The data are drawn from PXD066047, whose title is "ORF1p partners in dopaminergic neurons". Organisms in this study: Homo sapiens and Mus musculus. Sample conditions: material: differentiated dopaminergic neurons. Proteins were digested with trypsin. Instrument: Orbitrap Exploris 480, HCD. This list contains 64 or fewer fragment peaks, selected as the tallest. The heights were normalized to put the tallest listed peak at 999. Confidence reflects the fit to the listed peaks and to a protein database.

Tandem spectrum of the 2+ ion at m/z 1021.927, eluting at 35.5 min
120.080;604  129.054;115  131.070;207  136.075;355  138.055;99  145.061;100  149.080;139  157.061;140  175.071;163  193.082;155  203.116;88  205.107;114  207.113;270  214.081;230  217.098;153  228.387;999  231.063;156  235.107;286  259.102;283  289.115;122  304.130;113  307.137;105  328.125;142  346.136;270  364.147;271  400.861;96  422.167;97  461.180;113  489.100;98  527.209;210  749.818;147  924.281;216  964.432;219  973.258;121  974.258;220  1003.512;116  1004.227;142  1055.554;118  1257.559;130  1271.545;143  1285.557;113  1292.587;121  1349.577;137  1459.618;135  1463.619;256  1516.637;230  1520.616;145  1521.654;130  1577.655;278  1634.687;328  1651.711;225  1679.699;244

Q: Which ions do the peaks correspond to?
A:
193.082  y_2+ +SS
364.147  y_5+ +GGG
527.209  y_6+ +Y
1349.577  y_15+
1463.619  y_17+ +GG
1520.616  y_18+ +G
1577.655  y_19+ +G
1634.687  y_20+ +G
235.107  b_2+ +FS
964.432  b_12+
1285.557  b_15+ +FSS
1459.618  b_17+ +SS
1516.637  b_18+ +G
1679.699  b_19+ +Y
175.071  y_2-H2O+
289.115  y_4-H2O+
346.136  y_5-H2O+
217.098  b_2-H2O+
304.130  b_3-H2O+
749.818  b_18-H2O++
207.113  a_2+
1257.559  a_15+
1651.711  a_19+
145.061  SG internal
259.102  SGGG internal
120.080  imm. F
136.075  imm. Y

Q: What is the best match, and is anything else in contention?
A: FSSSGGGGGGGRFSSSSGYGGGSS (secure, 99%)